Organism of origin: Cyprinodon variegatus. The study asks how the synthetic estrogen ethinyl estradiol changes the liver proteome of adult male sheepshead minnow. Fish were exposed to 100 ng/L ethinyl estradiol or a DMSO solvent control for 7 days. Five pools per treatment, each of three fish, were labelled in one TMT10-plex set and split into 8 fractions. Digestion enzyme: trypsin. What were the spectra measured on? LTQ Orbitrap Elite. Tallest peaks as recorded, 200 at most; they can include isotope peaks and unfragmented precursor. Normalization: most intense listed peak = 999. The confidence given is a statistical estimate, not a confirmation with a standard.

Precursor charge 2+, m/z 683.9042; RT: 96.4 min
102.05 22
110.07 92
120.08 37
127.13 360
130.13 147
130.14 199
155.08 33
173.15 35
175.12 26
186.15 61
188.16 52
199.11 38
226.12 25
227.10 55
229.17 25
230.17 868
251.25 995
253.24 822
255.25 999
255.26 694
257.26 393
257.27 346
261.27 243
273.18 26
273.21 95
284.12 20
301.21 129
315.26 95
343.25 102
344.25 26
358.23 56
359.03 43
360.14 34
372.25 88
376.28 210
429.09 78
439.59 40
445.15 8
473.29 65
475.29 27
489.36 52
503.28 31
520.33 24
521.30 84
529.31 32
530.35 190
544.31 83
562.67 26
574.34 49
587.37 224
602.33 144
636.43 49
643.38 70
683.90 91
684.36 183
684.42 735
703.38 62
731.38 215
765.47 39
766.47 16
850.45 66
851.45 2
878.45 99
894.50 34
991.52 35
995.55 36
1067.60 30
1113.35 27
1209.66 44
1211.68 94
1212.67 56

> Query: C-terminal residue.
K = lysine.

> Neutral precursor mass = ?
1365.794 Da; that is (m/z − 1.00728) times 2.

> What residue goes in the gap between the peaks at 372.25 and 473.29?
Observed 101.04, residue mass 101.05, matched to threonine (T).

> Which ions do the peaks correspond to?
102.05 E immonium
120.08 F immonium
127.13 tag reporter
130.13 tag reporter
130.14 tag reporter
230.17 tag ion
273.21 a1
301.21 b1
344.25 a2
372.25 b2
376.28 y1
473.29 b3
489.36 y2
574.34 a4
602.33 b4
636.43 y3
683.90 precursor++
703.38 a5
731.38 b5
765.47 y4
766.47 y4 iso1
850.45 a6
851.45 a6 iso1
878.45 b6
991.52 b7
995.55 y6

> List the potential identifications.
(tmt)-AATEEFIK(tmt)
Probability correct: 99%

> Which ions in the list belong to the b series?
b1, b2, b3, b4, b5, b6 and b7.

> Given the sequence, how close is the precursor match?
The error is +2.1 ppm, given a calculated m/z of 683.9028.

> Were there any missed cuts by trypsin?
No missed cleavages.